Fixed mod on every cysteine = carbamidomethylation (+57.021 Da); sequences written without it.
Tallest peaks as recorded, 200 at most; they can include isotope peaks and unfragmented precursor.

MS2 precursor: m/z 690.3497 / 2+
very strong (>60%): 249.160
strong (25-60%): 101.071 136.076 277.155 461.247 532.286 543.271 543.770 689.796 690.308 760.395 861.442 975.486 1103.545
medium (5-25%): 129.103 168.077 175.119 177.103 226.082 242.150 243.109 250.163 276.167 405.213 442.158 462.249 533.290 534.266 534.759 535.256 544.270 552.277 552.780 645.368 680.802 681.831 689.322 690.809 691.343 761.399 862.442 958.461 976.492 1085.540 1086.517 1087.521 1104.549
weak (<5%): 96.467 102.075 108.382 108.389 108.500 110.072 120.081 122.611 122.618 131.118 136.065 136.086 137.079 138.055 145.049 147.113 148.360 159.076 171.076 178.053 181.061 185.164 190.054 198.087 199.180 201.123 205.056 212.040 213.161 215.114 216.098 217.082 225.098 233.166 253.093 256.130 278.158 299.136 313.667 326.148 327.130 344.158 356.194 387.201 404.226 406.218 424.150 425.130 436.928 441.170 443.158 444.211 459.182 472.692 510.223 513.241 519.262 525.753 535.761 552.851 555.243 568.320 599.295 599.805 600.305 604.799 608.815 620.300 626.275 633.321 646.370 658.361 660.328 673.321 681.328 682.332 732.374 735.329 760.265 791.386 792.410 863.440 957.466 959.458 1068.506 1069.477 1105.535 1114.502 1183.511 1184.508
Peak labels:
101.071,immonium Q
102.075,immonium Q 13C
136.076,immonium Y
137.079,immonium Y 13C
175.119,y1
198.087,int NT-H2O
215.114,int QN-CO
216.098,int NT
217.082,int TD
242.150,int IQ
243.109,int QN
249.160,a2
250.163,a2 13C
276.167,y2
277.155,b2
278.158,b2 13C
326.148,int QNT-H2O
344.158,int QNT
356.194,int IQN
387.201,b3-H2O
404.226,y3
405.213,b3
406.218,b3 13C
444.211,int NTDL
459.182,int QNTD
461.247,y4
462.249,y4 13C
532.286,y5
533.290,y5 13C
543.271,y10-H2O^2+
543.770,y10-H2O^2+ 13C
544.270,y10-H2O^2+ 13C2
552.277,y10^2+
552.780,y10^2+ 13C
608.815,y11^2+
620.300,b5
645.368,y6
646.370,y6 13C
681.831,parent-NH3^2+
682.332,parent-NH3^2+ 13C
735.329,b6
760.395,y7
761.399,y7 13C
861.442,y8
862.442,y8 13C
863.440,y8 13C2
958.461,b9-H2O
959.458,b9-H2O 13C
975.486,y9
976.492,y9 13C
1085.540,y10-H2O
1086.517,b10-H2O
1087.521,b10-H2O 13C
1103.545,y10
1104.549,y10 13C
Best match: YIQNTDLAGQTR (secure)
Modifications: none | Calculated mass: 1378.6841 Da | Share of listed intensity explained: 71% | Backbone bonds with an ion: 11 of 11 | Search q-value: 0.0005 | Protein match: Peptidase (WBGene00284006, A0A8R1Z4V3) | Position in protein: 103-114 | Order not shown by the fragments: none

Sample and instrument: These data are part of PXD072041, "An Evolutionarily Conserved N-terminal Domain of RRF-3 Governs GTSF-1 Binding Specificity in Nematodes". Organisms in this study: Caenorhabditis briggsae and Pristionchus pacificus. Recorded for this sample: material: whole animals (gravid adults); genotype: wild type; treatment: IgG control (rabbit IgG); time: adult; extract: immunoprecipitation. The peptides come from proteins digested with trypsin. Recorded with HCD fragmentation (instrument: Q Exactive Plus).